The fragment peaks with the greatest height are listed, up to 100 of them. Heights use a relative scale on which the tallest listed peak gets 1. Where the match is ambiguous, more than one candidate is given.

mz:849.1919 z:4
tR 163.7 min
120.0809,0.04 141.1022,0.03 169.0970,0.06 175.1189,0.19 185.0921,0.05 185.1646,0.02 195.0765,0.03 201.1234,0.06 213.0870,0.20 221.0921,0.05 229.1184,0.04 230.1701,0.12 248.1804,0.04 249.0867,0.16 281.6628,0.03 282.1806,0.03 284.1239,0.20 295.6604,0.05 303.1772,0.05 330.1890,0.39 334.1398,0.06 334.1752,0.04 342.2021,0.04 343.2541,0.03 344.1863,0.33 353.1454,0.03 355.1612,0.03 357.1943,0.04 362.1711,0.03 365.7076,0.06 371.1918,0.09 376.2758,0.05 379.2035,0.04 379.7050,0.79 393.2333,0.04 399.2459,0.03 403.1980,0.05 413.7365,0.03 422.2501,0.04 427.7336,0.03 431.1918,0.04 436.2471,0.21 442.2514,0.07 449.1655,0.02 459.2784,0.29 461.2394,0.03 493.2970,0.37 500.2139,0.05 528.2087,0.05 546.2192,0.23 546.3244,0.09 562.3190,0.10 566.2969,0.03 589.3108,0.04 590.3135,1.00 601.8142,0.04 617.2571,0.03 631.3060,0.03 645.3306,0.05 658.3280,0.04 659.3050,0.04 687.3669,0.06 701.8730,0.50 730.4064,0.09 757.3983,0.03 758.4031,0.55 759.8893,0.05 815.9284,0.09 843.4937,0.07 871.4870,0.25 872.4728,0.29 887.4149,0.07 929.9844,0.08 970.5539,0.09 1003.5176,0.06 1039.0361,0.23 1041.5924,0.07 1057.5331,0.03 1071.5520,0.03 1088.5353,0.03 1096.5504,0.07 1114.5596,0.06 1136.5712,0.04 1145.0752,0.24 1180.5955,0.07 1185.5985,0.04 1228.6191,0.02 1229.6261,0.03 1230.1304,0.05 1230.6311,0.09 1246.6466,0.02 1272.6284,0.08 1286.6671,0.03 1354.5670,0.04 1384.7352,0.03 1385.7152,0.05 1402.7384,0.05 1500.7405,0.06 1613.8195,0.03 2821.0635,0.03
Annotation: y1 +R = 175.1189, y3 +QR = 459.2784, y10++ = 566.2969, y11++ +A = 601.8142, y12++ +S = 645.3306, y13 +L = 1402.7384, y13++ = 701.8730, y15++ +ID = 815.9284, y16++ +I = 872.4728, y17++ +D = 929.9844, y18++ +F = 1003.5176, y19++ +A = 1039.0361, y20++ +D = 1096.5504, y21++ +P = 1145.0752, y22++ +A = 1180.5955, y23++ +V = 1230.1304, y24++ +I = 1286.6671, b1 +[TMT6plex]-Y = 393.2333, y3-NH3 = 442.2514, y5-NH3 = 658.3280, y9-NH3 = 1057.5331, y10-NH3 = 1114.5596, y12-NH3 = 1272.6284, y13-H2O = 1384.7352, y13-NH3 = 1385.7152, y14-NH3 = 1500.7405, y15-NH3 = 1613.8195, y21-NH3++ = 1136.5712, b3-CH4SO = 590.3135, b4-CH4SO = 687.3669, b5-CH4SO = 758.4031, b6-CH4SO = 871.4870, b7-CH4SO = 970.5539, b8-CH4SO = 1041.5924, internal-PA-CO = 141.1022, internal-PA = 169.0970, internal-PD-CO = 185.0921, internal-LS = 201.1234, internal-PD = 213.0870, internal-DI = 229.1184, internal-PAI = 282.1806, internal-APD = 284.1239, internal-DAF = 334.1398, internal-DII = 342.2021, internal-APDA = 355.1612, internal-PDAF = 431.1918, internal-DAFD = 449.1655, internal-PDAFD = 546.2192, internal-PDAFDI = 659.3050, imm F = 120.0809, tag ion = 230.1701, y23++ iso1 = 1230.6311
Likeliest peptide: [TMT6plex]-YM[Oxidation]NPAIVAPDAFDIIDLSAGGQLTTDQRR, probability 0.99
Modifications: a TMT 6/10/11-plex tag on the N-terminus and oxidation on M2 | Calculated monoisotopic mass: 3392.7237 Da | Error: +4.3 ppm | Explained intensity: 61%

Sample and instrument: Biological source: Homo sapiens. Conditions of this sample: material: lung tissue; clinical group: never-smoker lung adenocarcinoma without EGFR or ALK alteration; extract: tryptic peptides, high-pH reversed-phase fraction, global proteome; fraction: 22. Protein cleavage by trypsin. Mass spectrometer Q Exactive, fragmentation HCD.